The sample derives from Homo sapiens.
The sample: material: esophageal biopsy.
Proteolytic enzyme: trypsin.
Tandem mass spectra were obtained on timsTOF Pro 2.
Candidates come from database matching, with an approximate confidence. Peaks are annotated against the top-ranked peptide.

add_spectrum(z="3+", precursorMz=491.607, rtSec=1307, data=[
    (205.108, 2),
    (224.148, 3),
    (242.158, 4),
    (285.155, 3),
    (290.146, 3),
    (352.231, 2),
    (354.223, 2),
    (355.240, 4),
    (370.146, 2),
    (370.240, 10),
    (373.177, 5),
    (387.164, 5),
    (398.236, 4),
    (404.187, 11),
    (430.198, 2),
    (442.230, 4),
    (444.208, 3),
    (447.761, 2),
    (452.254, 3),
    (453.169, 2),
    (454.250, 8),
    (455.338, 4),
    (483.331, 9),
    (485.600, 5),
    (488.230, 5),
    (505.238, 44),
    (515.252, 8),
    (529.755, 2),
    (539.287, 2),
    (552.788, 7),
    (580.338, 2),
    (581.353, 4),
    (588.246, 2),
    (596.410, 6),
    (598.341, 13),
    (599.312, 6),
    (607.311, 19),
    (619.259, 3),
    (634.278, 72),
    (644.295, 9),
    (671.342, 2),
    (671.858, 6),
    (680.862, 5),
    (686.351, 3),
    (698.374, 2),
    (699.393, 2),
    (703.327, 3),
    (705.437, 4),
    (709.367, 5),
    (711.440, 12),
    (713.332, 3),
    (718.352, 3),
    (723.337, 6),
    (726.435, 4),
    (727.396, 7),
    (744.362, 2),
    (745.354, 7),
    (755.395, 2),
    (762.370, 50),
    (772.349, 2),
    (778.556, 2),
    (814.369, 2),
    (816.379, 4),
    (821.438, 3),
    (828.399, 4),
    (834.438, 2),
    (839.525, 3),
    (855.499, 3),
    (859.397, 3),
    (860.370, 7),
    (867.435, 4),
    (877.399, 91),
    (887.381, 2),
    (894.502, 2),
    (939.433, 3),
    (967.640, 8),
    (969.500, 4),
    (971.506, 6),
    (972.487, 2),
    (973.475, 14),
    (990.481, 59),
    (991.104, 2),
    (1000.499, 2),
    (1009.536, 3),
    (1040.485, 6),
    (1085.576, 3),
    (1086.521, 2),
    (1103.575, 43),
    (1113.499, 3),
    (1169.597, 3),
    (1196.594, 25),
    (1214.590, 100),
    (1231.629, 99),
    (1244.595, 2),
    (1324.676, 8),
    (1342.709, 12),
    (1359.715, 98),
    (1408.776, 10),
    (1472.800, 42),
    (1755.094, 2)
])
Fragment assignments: y2 290.146, b3-H2O 352.231, b3 370.240, y6-NH3 2+ 373.177, y3-NH3 387.164, y3 404.187, y7-H2O 2+ 430.198, b4 483.331, p-H2O 3+ 485.600, y4 505.238, b5 596.410, y10-H2O 2+ 607.311, y5 634.278, y11-NH3 2+ 671.858, b6 711.440, y6-H2O 744.362, y6-NH3 745.354, y6 762.370, b7 839.525, y7-H2O 859.397, y7-NH3 860.370, y7 877.399, y8-H2O 972.487, y8-NH3 973.475, y8 990.481, y9-H2O 1085.576, y9-NH3 1086.521, y9 1103.575, y10-NH3 1214.590, y10 1231.629, y11-NH3 1342.709, y11 1359.715, p 1472.800
Possible peptides:
* LKQLIDKETNDR - secure
Formula: C62H109N19O22
Calculated mass: 1471.7995 Da
Matched intensity: 75%
Bond coverage: 10 of 11
Protein: Desmoplakin (DSP, P15924)
Residues: 1486-1497
Organism: Homo sapiens
Measured neutral mass: 1471.799 Da
Order not shown by the fragments: D11-R12